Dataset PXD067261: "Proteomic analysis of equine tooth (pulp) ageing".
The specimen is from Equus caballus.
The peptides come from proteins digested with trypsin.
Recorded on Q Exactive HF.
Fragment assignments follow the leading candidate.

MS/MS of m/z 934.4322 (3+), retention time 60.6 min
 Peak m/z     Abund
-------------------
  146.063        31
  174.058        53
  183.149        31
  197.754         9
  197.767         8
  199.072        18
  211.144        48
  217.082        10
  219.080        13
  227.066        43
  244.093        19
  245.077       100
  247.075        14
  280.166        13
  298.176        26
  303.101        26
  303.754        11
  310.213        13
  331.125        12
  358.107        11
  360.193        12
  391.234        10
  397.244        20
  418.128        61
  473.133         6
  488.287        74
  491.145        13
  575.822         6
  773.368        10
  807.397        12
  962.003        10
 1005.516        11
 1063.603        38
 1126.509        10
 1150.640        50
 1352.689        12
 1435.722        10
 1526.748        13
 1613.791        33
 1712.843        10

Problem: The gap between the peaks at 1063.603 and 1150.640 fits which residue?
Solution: Observed difference: 87.037. Matching residue: serine (S). Residue mass: 87.032.

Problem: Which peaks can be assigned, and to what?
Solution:
a1	146.063
b1	174.058
internal PL-CO	183.149
internal PL	211.144
internal ED-CO	217.082
internal DM-CO	219.080
internal ED-H2O	227.066
internal DQ	244.093
internal ED	245.077
internal DM	247.075
internal SPL-H2O	280.166
internal SPL	298.176
b2	303.101
internal PLV	310.213
internal DQS	331.125
y3	391.234
internal SPLV	397.244
b3	418.128
y4	488.287
internal EDMD	491.145
y10^2	575.822
y15^2	807.397
y18^2	962.003
y19^2	1005.516
y9	1063.603
y10	1150.640
y12	1352.689
y14	1526.748
y15	1613.791

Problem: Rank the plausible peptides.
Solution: [+42.0106]-MEDMDQSPLVSSSSDSPPRPQPPFK
Confidence: very strong